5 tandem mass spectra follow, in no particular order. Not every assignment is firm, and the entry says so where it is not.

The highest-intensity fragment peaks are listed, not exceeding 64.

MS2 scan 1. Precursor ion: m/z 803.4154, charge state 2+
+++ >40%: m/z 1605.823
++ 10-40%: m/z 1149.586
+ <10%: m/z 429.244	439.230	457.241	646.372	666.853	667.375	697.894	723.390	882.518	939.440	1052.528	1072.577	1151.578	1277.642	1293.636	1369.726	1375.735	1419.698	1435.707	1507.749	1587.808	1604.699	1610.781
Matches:
  VAGTQPITC[Carbamidomethyl]K[hydroxyisobutyryl]WMK - very weak, 35%
Ion assignments: y6 at 939.440, y7 at 1052.528, y8 at 1149.586, y9 at 1277.642, y11 at 1435.707, b5 at 457.241, b7 at 667.375, b5-H2O at 439.230, a5 at 429.244, prec at 1605.823

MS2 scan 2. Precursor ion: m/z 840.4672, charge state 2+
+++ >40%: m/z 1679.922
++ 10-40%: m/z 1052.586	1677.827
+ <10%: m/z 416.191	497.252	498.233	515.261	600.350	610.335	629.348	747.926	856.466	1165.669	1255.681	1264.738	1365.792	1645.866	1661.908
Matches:
  WQTVLPVTQK[hydroxyisobutyryl]HTR - very weak, 35%
Ion assignments: y6 at 856.466, y8 at 1052.586, y9 at 1165.669, y10 at 1264.738, y11 at 1365.792, b3 at 416.191, b4 at 515.261, b4-H2O at 497.252, b4-NH3 at 498.233, b5-H2O at 610.335, prec at 1679.922

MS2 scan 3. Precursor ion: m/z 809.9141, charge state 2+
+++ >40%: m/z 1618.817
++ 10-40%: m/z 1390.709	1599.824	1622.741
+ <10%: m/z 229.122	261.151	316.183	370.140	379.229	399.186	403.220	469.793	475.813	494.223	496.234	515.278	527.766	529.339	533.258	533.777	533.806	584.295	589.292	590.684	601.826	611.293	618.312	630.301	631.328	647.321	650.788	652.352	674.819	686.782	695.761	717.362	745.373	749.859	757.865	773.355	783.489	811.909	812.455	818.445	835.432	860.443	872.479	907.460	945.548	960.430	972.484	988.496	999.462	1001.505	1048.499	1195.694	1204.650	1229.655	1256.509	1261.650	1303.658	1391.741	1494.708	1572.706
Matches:
  VESTK[hydroxyisobutyryl]QIEDLENK - weak, 40%
Ion assignments: y2 at 261.151, y5 at 618.312, y7 at 860.443, y8 at 988.496, y9²⁺ at 601.826, y10 at 1303.658, y10²⁺ at 652.352, y11 at 1390.709, b2 at 229.122, b5 at 631.328, b7 at 872.479, b8 at 1001.505, b4-H2O at 399.186, prec at 1618.817

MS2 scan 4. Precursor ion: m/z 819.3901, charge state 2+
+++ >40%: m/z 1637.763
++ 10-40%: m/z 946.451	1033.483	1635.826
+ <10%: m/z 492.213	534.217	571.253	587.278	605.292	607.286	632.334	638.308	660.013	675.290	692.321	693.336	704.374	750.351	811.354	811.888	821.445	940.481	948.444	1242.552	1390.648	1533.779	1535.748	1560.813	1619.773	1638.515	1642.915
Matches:
  TFDQLSPDESK[hydroxyisobutyryl]ER - weak, 40%
Ion assignments: y7 at 946.451, y8 at 1033.483, b4 at 492.213, b5 at 605.292, b6 at 692.321, b5-H2O at 587.278, b6-NH3 at 675.290, prec at 1637.763

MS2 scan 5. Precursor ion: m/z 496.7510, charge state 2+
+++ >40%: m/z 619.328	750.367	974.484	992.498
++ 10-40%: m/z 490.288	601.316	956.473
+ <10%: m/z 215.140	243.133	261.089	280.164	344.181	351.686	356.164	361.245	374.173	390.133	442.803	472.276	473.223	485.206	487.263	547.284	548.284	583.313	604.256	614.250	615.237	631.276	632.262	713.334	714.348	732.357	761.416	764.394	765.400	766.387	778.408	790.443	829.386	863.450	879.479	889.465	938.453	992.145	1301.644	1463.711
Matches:
  ELMEEK[hydroxyisobutyryl]K - strong, 85%
  ELMEEKK[hydroxyisobutyryl] - very weak, 5%
Modifications: hydroxyisobutyrylation on K6 | Chemical formula: C42H73N9O16S
Ion assignments (first sequence): y2 at 361.245, y3 at 490.288, y4 at 619.328, y5 at 750.367, y6 at 863.450, b2 at 243.133, b3 at 374.173, b5 at 632.262, y3-H2O at 472.276, y4-H2O at 601.316, y5-H2O at 732.357, b3-H2O at 356.164, b4-H2O at 485.206, b5-H2O at 614.250, a2 at 215.140, prec at 992.498, internal ME at 261.089, internal EK[hydroxyisobutyryl] at 344.181, internal MEE at 390.133, internal EEK[hydroxyisobutyryl] at 473.223

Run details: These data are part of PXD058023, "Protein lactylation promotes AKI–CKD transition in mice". Sampled organism(s): Mus musculus. Enzyme used for proteolysis: trypsin. The mass spectrometer was timsTOF Pro. Note that fragments of known charge are reported as if singly charged.